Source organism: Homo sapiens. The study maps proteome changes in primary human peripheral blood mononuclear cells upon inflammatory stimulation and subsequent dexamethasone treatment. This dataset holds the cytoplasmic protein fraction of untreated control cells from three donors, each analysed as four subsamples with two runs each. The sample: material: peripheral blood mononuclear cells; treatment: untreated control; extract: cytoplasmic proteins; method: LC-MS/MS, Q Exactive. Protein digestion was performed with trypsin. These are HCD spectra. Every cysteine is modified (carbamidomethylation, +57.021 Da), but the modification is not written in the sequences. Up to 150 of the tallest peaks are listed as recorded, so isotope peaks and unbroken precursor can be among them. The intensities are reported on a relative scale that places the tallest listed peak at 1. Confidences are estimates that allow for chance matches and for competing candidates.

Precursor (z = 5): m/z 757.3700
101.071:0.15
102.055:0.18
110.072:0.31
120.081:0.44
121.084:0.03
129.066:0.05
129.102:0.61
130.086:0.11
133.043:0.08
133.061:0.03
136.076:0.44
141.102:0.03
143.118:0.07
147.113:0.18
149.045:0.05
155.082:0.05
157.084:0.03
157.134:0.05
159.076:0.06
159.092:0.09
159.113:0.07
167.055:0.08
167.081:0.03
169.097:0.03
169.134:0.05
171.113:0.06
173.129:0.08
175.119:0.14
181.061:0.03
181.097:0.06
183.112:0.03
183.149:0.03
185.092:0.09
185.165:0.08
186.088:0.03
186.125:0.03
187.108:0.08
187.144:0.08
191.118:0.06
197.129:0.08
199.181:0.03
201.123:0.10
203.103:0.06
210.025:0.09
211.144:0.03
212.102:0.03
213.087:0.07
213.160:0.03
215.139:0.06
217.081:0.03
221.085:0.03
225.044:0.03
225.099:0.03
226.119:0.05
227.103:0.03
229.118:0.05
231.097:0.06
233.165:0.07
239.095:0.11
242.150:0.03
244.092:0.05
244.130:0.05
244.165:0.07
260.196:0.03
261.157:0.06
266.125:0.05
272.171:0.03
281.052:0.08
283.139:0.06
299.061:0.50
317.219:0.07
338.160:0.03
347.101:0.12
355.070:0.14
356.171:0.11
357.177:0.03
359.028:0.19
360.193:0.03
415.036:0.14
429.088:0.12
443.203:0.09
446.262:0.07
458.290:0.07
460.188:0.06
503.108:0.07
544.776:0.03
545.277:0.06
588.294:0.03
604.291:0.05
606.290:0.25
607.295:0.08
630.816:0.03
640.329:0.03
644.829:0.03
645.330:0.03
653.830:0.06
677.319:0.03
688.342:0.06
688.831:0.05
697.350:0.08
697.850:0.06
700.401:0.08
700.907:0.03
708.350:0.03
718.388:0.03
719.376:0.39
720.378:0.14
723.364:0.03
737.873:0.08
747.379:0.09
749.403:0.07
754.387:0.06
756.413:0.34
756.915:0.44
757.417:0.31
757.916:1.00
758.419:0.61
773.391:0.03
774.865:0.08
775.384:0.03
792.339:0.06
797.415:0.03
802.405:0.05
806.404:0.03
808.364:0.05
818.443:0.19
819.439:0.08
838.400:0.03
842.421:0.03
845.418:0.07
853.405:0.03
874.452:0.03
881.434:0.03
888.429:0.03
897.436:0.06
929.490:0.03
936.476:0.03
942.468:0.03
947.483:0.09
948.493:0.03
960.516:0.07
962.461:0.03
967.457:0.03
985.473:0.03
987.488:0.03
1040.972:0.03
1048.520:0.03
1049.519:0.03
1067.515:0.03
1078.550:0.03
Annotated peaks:
147.113,y1+
260.196,y2+
317.219,y3+
159.113,y3++
446.262,y4+
606.290,y5+
719.376,y6+
360.193,y6++
818.443,y7+
947.483,y8+
888.429,y24+++
356.171,b3+
443.203,b4+
677.319,b6+
792.339,b7+
604.291,b11++
653.830,b12++
697.350,b13++
775.384,b15++
129.102,y1-H2O+
130.086,y1-NH3+
630.816,y11-H2O++
338.160,b3-H2O+
644.829,b12-H2O++
688.342,b13-H2O++
688.831,b13-NH3++
737.873,b14-H2O++
191.118,a2+
226.119,internal SVG-H2O
244.130,internal SVG
347.101,internal CEG
460.188,internal LCEG
101.071,immonium Q
102.055,immonium E
110.072,immonium H
120.081,immonium F
133.043,immonium C(cam)
121.084,immonium F 13C
357.177,b3+ 13C
607.295,y5+ 13C
645.330,b12-H2O++ 13C
697.850,b13++ 13C
720.378,y6+ 13C
819.439,y7+ 13C
948.493,y8+ 13C
First choice: AFHSPHDKLSSVSVGDQ(+0.98)FLVHQSETTEVLCEGIK
Conf.: possible, 55%
Lower-ranked matches: AFHSPHDKLSSVSVGDQFLVHQ(+0.98)SETTEVLCEGIK, unlikely, 25%; AFHSPHDKLSSVSVGDQFLVHQSETTEVLCEGIK with an M+1 precursor, unlikely, 10%
Protein's organism: Homo sapiens